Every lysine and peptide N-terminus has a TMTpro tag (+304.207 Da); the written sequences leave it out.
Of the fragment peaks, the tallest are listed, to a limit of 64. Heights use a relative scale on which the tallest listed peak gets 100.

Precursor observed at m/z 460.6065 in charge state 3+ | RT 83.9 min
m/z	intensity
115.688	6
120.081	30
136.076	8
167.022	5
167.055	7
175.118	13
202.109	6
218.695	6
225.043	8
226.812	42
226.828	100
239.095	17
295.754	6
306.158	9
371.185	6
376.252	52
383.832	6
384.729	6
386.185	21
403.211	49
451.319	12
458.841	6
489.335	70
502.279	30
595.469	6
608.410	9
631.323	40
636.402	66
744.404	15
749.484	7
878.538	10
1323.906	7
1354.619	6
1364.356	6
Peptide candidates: {"AIFLEVPMR": "99%"}
Theoretical neutral mass: 1378.7967 Da
Protein match: Adenylate kinase (adk, P61115)
Observed mass: 1378.798 Da
Stretches of unproven order: none
Peak annotations:
115.688	6	none
120.081	30	F immonium
136.076	8	none
167.022	5	none
167.055	7	none
175.118	13	y1
202.109	6	y3++
218.695	6	none
225.043	8	none
226.812	42	none
226.828	100	none
239.095	17	none
295.754	6	none
306.158	9	y2
371.185	6	none
376.252	52	b1
383.832	6	none
384.729	6	none
386.185	21	y3-NH3
403.211	49	y3
451.319	12	none
458.841	6	none
489.335	70	b2
502.279	30	y4
595.469	6	none
608.410	9	a3
631.323	40	y5
636.402	66	b3
744.404	15	y6
749.484	7	b4
878.538	10	none
1323.906	7	none
1354.619	6	none
1364.356	6	none

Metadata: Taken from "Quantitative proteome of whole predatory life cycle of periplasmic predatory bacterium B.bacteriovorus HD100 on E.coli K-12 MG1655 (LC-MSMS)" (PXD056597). The sample under study is from Bdellovibrio bacteriovorus HD100. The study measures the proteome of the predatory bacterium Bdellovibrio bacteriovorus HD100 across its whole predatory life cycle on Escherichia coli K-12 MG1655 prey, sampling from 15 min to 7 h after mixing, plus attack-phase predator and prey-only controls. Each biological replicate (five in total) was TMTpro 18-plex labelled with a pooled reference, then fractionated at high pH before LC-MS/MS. The protease used was trypsin. The mass spectrometer was Orbitrap Fusion Lumos.